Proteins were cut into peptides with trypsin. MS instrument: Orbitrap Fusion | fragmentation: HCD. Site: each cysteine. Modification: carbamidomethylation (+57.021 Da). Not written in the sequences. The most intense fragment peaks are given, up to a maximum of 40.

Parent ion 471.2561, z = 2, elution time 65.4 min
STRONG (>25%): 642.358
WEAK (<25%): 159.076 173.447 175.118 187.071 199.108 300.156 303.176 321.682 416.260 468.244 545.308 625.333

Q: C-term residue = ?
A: Arginine, written R.

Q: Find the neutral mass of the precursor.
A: 940.498 Da, i.e. (m/z − 1.00728) × 2.

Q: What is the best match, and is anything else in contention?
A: DALPELQR, 0.99

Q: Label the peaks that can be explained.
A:
y5 642.358
y5(2+) 321.682
y3 416.260
y4 545.308
a2 159.076
b2 187.071
y5-NH3 625.333
y1 175.118
y2 303.176
internal PELQ 468.244
b3 300.156

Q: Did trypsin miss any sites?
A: No, none.

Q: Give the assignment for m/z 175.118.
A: Assignment for m/z 175.118: y1, i.e. the last residue (R), charge 1+.

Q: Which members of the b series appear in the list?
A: b2 and b3.